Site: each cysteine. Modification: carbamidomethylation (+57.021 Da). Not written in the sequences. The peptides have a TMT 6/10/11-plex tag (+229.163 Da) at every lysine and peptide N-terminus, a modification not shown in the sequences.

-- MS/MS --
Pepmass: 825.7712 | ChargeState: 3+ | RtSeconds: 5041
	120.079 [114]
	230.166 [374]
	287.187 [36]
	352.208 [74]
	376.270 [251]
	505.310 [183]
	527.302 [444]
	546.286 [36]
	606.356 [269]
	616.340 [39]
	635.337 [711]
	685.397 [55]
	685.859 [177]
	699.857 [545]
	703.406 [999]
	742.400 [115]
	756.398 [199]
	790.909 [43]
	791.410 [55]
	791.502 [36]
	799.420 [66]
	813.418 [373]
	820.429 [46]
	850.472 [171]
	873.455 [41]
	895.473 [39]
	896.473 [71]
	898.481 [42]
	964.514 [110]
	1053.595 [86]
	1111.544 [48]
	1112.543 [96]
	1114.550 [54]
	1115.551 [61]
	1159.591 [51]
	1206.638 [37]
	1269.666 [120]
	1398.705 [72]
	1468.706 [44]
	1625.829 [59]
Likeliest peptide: GFKFDTDELNFPTEK
Posterior probability: 0.99
Molecular formula: C106[13C]12H178N21[15N]3O33
Theoretical neutral mass: 2474.3302 Da
Intensity explained: 83%
Bonds covered: 11 of 14
Neutral mass: 2474.292 Da
Fragment matches: 376.270 (y1) | 505.310 (y2) | 606.356 (y3) | 703.406 (y4) | 352.208 (y4^2) | 850.472 (y5) | 964.514 (y6) | 1206.638 (y8) | 287.187 (b1) | 791.502 (b3) | 1053.595 (b5) | 527.302 (b5^2) | 1269.666 (b7) | 635.337 (b7^2) | 1398.705 (b8) | 699.857 (b8^2) | 756.398 (b9^2) | 1625.829 (b10) | 813.418 (b10^2) | 685.397 (y4-18) | 120.079 (imm F) | 230.166 (whole tag)

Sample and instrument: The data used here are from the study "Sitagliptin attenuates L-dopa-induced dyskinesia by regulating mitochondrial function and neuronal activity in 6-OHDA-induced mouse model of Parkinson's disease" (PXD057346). The sample analysed here came from Mus musculus. Sample conditions: run type: fraction series; material: striatum; mixed conditions: vehicle + L-dopa and sitagliptin + L-dopa; fraction: fraction 05. enzyme=trypsin. The instrument was Orbitrap Exploris 240, and the fragmentation method was HCD.